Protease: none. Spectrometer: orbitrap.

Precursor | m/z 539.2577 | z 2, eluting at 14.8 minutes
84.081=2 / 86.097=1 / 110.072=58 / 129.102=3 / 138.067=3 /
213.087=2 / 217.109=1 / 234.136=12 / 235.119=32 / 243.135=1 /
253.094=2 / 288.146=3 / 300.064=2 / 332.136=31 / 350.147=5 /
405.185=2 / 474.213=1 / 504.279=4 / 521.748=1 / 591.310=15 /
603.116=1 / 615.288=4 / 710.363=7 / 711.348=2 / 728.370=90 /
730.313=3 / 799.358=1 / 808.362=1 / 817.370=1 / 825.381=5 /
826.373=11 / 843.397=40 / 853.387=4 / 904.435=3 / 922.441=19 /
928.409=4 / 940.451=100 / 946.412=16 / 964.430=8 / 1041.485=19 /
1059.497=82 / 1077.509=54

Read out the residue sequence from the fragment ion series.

The precursor's neutral mass is 1076.501 Da, given m/z 539.2577 and charge 2+.

Stepping through the y ions from the C-terminus, beginning from water plus a proton (19.018):
y? 504.279: +485.261 = a gap of unknown composition
y? 591.310: +87.031 = S
y? 728.370: +137.060 = H
y? 843.397: +115.027 = D
y? 940.451: +97.054 = P
Interval from the last y ion to the full peptide (MH+): 137.06 = H

b-ion series, N-terminus onward, starting at 1.007 (a proton):
b2 235.119: +234.112 = a gap that could be A + Y, or F + S, or H + P
b3 350.147: +115.028 = D
b? 817.370: +467.223 = a gap of unknown composition
b? 946.412: +129.042 = E
The gap from the last b ion to the whole peptide (MH+, less water) is 113.09, which corresponds to L/I

The complement of y 504.279 lies 243.13 from b 817.370: a gap that could be D + K, or R + S

These singly charged ions give only part of the sequence: HPDHS[243.13 Da]EL. Any L could be I.

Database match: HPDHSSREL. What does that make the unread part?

Gap 243.13 -> SR (243.133)
The whole peptide comes to 1076.500 Da, against 1076.501 measured.

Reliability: almost certain, 99%
Peak identities:
y4: 504.279
y5: 591.310
y6: 728.370
y7: 843.397
y8: 940.451
b2: 235.119
b3: 350.147
b7: 817.370
b8: 946.412
y2-H2O: 243.135
y6-H2O: 710.363
y6-NH3: 711.348
y7-H2O: 825.381
y7-NH3: 826.373
y8-H2O: 922.441
b2-H2O: 217.109
b3-H2O: 332.136
b7-H2O: 799.358
b8-H2O: 928.409
precursor: 1077.509
PD internal: 213.087
DH internal: 253.094
imm L/I: 86.097
imm H: 110.072